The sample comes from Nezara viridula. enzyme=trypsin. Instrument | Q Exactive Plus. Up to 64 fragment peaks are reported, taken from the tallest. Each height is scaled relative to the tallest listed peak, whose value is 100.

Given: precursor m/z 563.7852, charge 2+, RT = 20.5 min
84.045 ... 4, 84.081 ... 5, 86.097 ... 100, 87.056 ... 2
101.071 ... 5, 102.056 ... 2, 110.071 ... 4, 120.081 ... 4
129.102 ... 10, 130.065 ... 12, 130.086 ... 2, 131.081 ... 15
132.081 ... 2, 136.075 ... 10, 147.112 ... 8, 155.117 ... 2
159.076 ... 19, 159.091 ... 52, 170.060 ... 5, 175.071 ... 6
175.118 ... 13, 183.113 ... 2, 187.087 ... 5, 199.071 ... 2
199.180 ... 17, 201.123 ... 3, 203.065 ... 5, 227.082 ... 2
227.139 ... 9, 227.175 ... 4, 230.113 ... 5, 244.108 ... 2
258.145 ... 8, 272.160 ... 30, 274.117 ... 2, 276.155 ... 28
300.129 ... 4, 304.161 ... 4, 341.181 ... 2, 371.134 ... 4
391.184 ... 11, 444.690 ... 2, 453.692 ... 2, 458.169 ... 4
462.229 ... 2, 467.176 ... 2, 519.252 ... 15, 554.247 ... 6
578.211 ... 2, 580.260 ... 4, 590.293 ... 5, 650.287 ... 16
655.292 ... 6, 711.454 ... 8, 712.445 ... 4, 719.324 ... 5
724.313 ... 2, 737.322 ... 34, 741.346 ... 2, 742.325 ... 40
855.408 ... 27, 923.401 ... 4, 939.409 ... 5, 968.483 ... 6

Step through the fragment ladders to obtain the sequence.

Precursor m/z 563.7852 at 2+ works out to 1125.556 Da neutral mass.

y series from the C-terminal end, starting value H2O + H+ (19.018):
y1 147.112: +128.094 = K
y2 276.155: +129.043 = E
y3 391.184: +115.029 = tentatively D
y4 554.247: +163.063 = Y
y5 655.292: +101.045 = T
y6 742.325: +87.033 = S
y7 855.408: +113.083 = L/I
What is left from the last y ion to MH+: 271.16 = residues not identified by this step

b ladder (N-terminus first), start = proton (1.007):
b2 159.076: +158.069 = a gap that may be A + S, or G + T (this step gives no order)
b3 272.160: +113.084 = L/I

From these steps alone: <158.069>LLSTY<115.029>EK. Mass does not tell L from I, so L stands for either.

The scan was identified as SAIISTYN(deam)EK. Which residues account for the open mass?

Gap 158.069 -> SA (158.069)
Gap 115.029 -> N(deam) (115.027)
Total: 1125.555 Da calculated, 1125.556 Da from the precursor.

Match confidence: 99%
Fragment assignments: 84.045 -> Imm-E-H2O, 84.081 -> Imm-K-NH3, 86.097 -> Imm-L/I, 102.056 -> Imm-E, 129.102 -> y1-H2O, 130.086 -> y1-NH3, 131.081 -> a2, 136.075 -> Imm-Y, 147.112 -> y1, 159.076 -> b2, 183.113 -> internal-IS-H2O, 199.180 -> internal-II-CO, 201.123 -> internal-IS, 227.175 -> internal-II, 258.145 -> y2-H2O, 272.160 -> b3, 276.155 -> y2, 391.184 -> y3, 467.176 -> internal-STYN(deam), 554.247 -> y4, 655.292 -> y5, 724.313 -> y6-H2O, 742.325 -> y6, 855.408 -> y7